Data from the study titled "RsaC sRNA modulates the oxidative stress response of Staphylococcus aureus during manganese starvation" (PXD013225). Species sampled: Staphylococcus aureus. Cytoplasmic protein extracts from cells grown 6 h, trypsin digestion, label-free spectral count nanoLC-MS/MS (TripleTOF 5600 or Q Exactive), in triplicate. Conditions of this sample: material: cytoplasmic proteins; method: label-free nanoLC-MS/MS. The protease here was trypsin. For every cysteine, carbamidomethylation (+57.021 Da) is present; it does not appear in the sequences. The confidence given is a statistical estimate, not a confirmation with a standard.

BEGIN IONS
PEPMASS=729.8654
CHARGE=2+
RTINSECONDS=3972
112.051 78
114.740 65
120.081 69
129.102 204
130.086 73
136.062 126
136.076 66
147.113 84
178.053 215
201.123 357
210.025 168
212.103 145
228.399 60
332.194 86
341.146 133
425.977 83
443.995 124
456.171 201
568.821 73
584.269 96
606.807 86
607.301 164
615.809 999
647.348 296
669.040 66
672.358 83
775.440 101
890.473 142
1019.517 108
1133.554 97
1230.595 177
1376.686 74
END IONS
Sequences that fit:
* DLPNEDKPAFGQK (near certain, 99%)
Molecular formula: C64H99N17O22; Monoisotopic mass: 1457.7151 Da; Bonds covered: 9 of 12; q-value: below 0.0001; Protein: Phenylalanine--tRNA ligase alpha subunit (pheS, A0A0D6HST8); Location: 50-62
Matched peaks: 120.081 [imm(F)], 129.102 [y1-18], 130.086 [y1-17], 147.113 [y1], 201.123 [a2], 212.103 [PN internal], 332.194 [y3], 341.146 [PNE internal], 456.171 [PNED internal], 584.269 [b11-17^2], 606.807 [y11-18^2], 607.301 [y11-17^2], 615.809 [y11^2], 647.348 [y6], 672.358 [y12^2], 775.440 [y7], 890.473 [y8], 1019.517 [y9], 1133.554 [y10], 1230.595 [y11]